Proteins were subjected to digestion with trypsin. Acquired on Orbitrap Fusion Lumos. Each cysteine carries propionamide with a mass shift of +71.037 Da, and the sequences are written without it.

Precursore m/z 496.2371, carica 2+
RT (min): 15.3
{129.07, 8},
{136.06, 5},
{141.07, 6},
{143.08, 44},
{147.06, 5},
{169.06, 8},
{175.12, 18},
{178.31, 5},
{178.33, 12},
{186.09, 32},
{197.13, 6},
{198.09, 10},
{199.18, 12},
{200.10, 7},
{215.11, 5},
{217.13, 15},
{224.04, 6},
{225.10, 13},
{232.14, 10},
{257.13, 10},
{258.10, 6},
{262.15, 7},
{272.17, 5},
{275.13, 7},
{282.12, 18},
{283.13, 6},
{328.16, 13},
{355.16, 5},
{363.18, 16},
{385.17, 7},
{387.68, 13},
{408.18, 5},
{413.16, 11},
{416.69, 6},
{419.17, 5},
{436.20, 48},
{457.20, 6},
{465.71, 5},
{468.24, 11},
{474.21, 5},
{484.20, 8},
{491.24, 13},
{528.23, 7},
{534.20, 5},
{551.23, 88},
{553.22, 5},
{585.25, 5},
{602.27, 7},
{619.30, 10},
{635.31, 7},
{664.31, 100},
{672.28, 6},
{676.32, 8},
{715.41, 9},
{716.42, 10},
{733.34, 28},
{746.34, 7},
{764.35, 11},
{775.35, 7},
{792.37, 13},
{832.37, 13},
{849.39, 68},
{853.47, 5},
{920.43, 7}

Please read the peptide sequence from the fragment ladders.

The 2+ precursor at m/z 496.2371 corresponds to a neutral mass of 990.460 Da.

Take water plus a proton (19.018) as the start and read the y series from the C-terminus:
y1 175.12: +156.10 = R
y2 262.15: +87.03 = S
y3 436.20: +174.05 = C(+71.04)
y4 551.23: +115.03 = D
y5 664.31: +113.08 = L/I
y6 792.37: +128.06 = Q
y7 849.39: +57.02 = G
y8 920.43: +71.04 = A
The whole peptide (MH+) lies 71.04 above the last y ion, matching A

b ladder, read from the N-terminal end, beginning with a proton (1.007):
b2 143.08: +142.07 = a gap consistent with A + A
b3 200.10: +57.02 = G
b4 328.16: +128.06 = Q

Peptide: AAGQIDCSR | calculated mass: 990.455 Da. Note that the steps do not separate L from I.

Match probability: 0.99
Fragment annotation:
| m/z | ion |
|---|---|
| 664.31 | y5 |
| 551.23 | y4 |
| 849.39 | y7 |
| 436.20 | y3 |
| 143.08 | b2 |
| 186.09 | int. GQ |
| 175.12 | y1 |
| 832.37 | y7-NH3 |
| 792.37 | y6 |
| 387.68 | y6-H2O^2+ |
| 328.16 | b4 |
| 257.13 | int. AGQ |
| 129.07 | int. AG |
| 200.10 | b3 |
| 262.15 | y2 |
| 775.35 | y6-NH3 |
| 920.43 | y8 |
| 416.69 | y7-NH3^2+ |
| 534.20 | y4-NH3 |
| 419.17 | y3-NH3 |